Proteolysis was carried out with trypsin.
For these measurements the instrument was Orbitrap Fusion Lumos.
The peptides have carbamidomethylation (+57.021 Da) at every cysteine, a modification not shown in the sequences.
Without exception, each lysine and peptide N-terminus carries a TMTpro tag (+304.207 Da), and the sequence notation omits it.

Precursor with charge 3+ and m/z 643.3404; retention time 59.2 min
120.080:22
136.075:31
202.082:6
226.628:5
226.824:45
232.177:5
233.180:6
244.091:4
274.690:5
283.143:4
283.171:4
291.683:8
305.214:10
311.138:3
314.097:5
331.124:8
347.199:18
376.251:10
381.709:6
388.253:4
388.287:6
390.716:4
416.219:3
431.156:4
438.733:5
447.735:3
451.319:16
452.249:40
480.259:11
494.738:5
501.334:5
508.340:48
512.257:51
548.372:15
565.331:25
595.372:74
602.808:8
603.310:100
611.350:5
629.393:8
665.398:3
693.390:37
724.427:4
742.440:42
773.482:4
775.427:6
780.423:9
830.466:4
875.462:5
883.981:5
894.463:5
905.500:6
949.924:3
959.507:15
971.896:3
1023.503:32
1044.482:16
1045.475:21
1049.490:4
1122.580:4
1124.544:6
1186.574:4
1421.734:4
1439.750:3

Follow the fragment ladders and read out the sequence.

The 3+ precursor ion, m/z 643.3404, has neutral mass 1926.999 Da.

y series, read from the C-terminus, beginning at water plus a proton (19.018):
y1 451.319: +432.301 = K(+304.21)
y2 508.340: +57.021 = G
y3 595.372: +87.032 = S
y4 742.440: +147.068 = F
y5 905.500: +163.060 = Y
From the final y ion to the full peptide (MH+): 1022.51 = an unassigned stretch

b series, N-terminal residue first, counted from a proton (1.007):
b1 452.249: +451.242 = M(+15.99) with the terminal +304.21
b2 565.331: +113.082 = L/I
b3 693.390: +128.059 = Q
b4 780.423: +87.033 = S
b5 894.463: +114.040 = N
b6 1023.503: +129.040 = E
b7 1186.574: +163.071 = Y

matched_peptide = M(ox)LQSNEYFSGK; calculated_mass = 1927.001 Da. Caveat: nothing in these steps tells L from I.

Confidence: 99%
Peak identities:
ion	m/z
immonium F	120.08
immonium Y	136.08
int SN	202.08
int NE	244.09
int YF-28	283.14
tag ion	305.21
int YF	311.14
int SNE	331.12
y1	451.32
b1	452.25
b2-64	501.33
y2	508.34
b2	565.33
y3	595.37
b3-64	629.39
a3	665.40
b3	693.39
y4-18	724.43
y4	742.44
b4	780.42
b5-64	830.47
b5	894.46
y5	905.50
b6-64	959.51
b6	1023.50
b7-64	1122.58
b7	1186.57